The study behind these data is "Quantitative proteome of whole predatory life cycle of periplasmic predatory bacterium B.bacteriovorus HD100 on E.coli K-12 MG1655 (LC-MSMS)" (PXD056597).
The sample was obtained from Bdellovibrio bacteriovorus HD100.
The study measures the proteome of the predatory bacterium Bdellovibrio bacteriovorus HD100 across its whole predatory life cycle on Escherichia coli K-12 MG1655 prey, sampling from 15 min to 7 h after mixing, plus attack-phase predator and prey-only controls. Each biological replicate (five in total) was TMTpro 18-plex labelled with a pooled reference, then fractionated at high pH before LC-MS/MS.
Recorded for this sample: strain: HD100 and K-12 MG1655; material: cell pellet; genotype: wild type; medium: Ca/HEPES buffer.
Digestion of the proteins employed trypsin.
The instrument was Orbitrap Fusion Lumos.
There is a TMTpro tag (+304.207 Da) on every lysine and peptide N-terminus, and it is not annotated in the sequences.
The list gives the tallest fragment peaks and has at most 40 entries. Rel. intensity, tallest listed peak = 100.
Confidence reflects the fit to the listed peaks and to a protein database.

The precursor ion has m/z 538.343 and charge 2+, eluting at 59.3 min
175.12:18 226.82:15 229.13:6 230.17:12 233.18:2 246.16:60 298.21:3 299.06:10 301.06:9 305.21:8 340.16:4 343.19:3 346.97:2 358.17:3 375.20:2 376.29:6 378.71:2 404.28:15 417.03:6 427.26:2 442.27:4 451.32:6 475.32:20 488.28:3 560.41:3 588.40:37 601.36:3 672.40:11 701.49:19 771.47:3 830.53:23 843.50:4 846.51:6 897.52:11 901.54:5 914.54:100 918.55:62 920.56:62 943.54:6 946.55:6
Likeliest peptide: VALIEAR - confident
Modified residues: only the fixed ones | Intensity explained: 41% | Cleavages seen: 6 of 6 | Observed mass: 1074.671 Da | Stretches of unproven order: none
Fragment ions: [(246.16, "y2"), (588.40, "b3"), (830.53, "b5"), (475.32, "b2"), (701.49, "b4"), (175.12, "y1"), (404.28, "b1"), (672.40, "y6"), (305.21, "tag ion"), (376.29, "a1"), (229.13, "y2-17"), (358.17, "y3-17"), (601.36, "y5"), (560.41, "a3"), (488.28, "y4"), (298.21, "ALI internal"), (375.20, "y3")]